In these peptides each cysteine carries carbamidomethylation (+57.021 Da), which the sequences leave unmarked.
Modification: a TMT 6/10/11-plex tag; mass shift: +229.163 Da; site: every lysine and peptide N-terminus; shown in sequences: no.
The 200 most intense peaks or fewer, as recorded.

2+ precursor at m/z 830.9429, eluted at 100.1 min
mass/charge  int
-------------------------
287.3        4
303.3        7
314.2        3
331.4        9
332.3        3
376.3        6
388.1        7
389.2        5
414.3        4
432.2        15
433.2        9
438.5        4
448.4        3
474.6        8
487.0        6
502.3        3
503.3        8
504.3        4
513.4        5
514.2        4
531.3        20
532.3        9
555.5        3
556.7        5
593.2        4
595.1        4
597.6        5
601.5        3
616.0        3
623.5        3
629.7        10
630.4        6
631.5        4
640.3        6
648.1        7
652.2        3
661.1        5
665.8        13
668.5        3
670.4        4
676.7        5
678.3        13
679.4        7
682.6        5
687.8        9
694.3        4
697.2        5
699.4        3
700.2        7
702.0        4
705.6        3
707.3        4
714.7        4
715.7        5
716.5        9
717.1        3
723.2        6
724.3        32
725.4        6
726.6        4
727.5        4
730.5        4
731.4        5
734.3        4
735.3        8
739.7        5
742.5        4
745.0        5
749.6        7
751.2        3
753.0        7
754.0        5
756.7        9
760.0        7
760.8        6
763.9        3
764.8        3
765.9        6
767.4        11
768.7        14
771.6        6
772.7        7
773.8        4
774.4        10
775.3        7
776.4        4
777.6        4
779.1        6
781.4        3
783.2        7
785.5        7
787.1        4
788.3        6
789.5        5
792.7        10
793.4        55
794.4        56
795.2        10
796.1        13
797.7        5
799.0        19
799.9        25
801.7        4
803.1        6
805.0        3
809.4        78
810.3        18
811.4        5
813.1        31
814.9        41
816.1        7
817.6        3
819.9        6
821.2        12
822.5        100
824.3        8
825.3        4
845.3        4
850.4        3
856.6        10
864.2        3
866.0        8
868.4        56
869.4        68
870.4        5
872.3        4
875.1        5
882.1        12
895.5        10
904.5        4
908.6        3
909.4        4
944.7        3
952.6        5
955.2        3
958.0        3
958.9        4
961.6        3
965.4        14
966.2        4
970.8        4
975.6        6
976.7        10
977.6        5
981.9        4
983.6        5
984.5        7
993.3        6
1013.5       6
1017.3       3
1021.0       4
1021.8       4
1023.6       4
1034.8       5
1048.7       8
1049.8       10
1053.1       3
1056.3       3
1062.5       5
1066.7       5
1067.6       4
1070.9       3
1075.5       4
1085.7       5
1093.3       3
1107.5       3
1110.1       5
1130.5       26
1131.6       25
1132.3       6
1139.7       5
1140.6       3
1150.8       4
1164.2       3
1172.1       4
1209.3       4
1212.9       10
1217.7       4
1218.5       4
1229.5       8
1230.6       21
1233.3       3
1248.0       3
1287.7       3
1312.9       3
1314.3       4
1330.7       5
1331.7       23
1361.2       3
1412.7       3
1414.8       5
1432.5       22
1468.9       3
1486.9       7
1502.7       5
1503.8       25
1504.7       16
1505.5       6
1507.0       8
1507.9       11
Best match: TTVFDTATYTVGR
Conf.: 0.99
Also possible: none in contention
Theoretical neutral mass: 1659.8671 Da; Share of listed intensity explained: 14%; Bond coverage: 6 of 12; Source protein: Transmembrane CLPTM1 family protein (PAPYR_3652, A0ABQ8UM54); Neutral mass: 1659.871 Da
Peak annotations: y4 or b2 at 432.2, a3 at 503.3, b3 at 531.3, b3 isotope at 532.3, y12 2+ at 665.8, b4 at 678.3, y7 at 767.4, b5 at 793.4, y8-H2O at 850.4, y8 at 868.4, b7 at 965.4, y10 at 1130.5

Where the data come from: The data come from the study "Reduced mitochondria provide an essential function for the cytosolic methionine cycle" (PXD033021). Sample species: Paratrimastix pyriformis. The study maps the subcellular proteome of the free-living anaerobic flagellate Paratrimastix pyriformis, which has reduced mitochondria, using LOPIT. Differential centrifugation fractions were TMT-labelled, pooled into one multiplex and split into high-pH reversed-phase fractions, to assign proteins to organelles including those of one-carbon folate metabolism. Experimental condition: material: cells; tmt channels: differential centrifugation subcellular fractions (LOPIT). The proteins had been digested by trypsin. Run on Orbitrap Fusion, fragmented with CID. Fragments were measured at unit resolution, so match them within 0.5 m/z.